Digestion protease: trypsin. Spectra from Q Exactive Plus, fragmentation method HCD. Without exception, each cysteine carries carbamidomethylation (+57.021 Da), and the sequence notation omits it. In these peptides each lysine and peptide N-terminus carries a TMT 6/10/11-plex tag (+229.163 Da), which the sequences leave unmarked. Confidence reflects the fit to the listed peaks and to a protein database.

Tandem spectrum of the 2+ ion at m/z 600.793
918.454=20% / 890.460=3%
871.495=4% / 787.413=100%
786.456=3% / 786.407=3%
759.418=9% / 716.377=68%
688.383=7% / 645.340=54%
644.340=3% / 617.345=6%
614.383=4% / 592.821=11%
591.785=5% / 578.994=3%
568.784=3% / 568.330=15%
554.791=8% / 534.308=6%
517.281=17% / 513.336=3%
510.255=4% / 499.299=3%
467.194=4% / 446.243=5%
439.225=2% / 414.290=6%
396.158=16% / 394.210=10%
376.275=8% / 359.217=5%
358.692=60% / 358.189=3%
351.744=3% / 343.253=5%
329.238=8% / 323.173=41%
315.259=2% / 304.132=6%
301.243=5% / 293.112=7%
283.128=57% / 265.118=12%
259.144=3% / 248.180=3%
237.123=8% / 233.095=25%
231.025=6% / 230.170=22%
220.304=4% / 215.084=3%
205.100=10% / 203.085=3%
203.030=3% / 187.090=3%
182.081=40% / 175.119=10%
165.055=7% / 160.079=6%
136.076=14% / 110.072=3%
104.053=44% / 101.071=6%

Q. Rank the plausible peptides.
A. ESAQAAMTY - 99%

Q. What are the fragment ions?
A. b6 787.413, b5 716.377, y2 283.128, b4 645.340, M immonium 104.053, y1 182.081, int MT 233.095, tag ion 230.170, b7 918.454, b3 517.281, y3-H2O 396.158, Y immonium 136.076, y2-H2O 265.118, int MT-CO 205.100, a6 759.418, a5 688.383, a4 617.345, int AMT 304.132, Q immonium 101.071, b2 446.243, p-H2O 2+ 591.785, b1 359.217, y4-H2O 467.194, int MT-H2O 215.084, a7 890.460, int AM 203.085

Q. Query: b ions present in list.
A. b1, b2, b3, b4, b5, b6 and b7.

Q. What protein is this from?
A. Lon protease (lon, A0A6P1ZFG2), residues 667 to 675.

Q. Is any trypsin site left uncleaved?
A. Missed cleavages: none.